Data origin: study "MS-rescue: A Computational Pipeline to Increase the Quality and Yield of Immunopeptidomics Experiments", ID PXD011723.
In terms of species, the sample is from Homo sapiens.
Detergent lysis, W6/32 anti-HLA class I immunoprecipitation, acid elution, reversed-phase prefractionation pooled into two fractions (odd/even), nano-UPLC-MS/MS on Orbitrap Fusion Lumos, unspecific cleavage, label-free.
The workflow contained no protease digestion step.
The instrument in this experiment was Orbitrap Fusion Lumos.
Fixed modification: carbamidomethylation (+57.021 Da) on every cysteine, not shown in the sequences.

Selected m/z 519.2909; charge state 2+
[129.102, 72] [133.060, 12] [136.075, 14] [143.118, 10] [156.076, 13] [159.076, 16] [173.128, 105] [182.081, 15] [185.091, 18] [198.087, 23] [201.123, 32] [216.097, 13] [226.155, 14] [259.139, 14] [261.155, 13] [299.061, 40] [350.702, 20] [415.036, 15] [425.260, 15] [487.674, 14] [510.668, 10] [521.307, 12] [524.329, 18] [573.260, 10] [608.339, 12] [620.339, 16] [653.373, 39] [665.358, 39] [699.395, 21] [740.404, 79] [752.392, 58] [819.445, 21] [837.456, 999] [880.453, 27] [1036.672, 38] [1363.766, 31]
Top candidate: SLPSEVLRH - 99%
PTMs: none | Chemical formula: C45H76N14O14 | Precursor error: +0.7 ppm | Backbone bonds with an ion: 6 of 8 | Protein match: F-box DNA helicase 1 (FBH1, Q8NFZ0) | Organism: Homo sapiens | Measured neutral mass: 1036.567 Da | Residues whose order the peaks leave open: S1-L2, L7-R8
Ions assigned:
* 837.456 = y7
* 173.128 = a2
* 740.404 = y6
* 653.373 = y5
* 201.123 = b2
* 819.445 = y7-H2O
* 524.329 = y4
* 185.091 = internal-PS
* 425.260 = y3
* 156.076 = y1